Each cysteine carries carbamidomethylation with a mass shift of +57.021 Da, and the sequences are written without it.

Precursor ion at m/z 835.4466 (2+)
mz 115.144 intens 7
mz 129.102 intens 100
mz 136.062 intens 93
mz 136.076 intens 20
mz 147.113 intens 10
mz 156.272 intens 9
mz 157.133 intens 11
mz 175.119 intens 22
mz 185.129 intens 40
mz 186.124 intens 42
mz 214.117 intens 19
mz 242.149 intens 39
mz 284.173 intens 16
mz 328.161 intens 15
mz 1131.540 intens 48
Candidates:
1. ALLQLAMEHEIHHK | fairly confident, 90%
Mods: none
Matched intensity: 46%
Backbone bonds with an ion: 4 of 13
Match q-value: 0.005
Ion assignments: y1 (147.11); y2 (284.17); y9 (1131.54); b2 (185.13); y1-H2O (129.10); a2 (157.13)

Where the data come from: Taxonomy: Bacillus subtilis. Recorded for this sample: extract: phosphopeptide enrichment. Peptides were produced with trypsin as the protease. Instrument used: TripleTOF 5600.